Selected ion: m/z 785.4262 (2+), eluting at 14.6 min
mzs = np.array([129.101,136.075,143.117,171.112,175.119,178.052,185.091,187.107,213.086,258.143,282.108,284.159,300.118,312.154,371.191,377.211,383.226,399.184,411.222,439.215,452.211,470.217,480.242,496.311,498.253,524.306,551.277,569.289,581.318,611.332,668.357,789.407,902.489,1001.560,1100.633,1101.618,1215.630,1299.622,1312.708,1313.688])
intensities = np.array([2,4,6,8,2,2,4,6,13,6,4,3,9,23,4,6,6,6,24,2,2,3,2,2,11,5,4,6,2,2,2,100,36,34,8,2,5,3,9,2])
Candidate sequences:
1. VASPDVVIPTVDTTR, 99%
Modified residues: none; Elemental formula: C68H116N18O24; Calculated mass: 1568.8410 Da; Precursor error: -2.0 ppm; Matched intensity: 84%; Bonds covered: 8 of 14; Precursor neutral mass: 1568.838 Da; Order taken from the database: V1-A2, P4-D5, P9-D12
Annotation: a2 at 143.117, b2 at 171.112, y1 at 175.119, internal SP at 185.091, internal PD at 213.086, b3 at 258.143, internal SPD-H2O at 282.108, internal SPD at 300.118, internal PDV at 312.154, y3 at 377.211, internal SPDV at 399.184, internal PDVV at 411.222, b5-H2O at 452.211, b5 at 470.217, internal PDVVI at 524.306, b6-H2O at 551.277, b6 at 569.289, b7 at 668.357, y7 at 789.407, y8 at 902.489, y9 at 1001.560, y10 at 1100.633, y12 at 1312.708

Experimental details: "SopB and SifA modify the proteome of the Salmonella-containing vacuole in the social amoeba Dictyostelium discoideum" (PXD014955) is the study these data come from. The study's record names Dictyostelium discoideum and Salmonella enterica subsp. enterica serovar Typhimurium str. 14028S. The digest was prepared with trypsin. MS instrument: Q Exactive | fragmentation: HCD.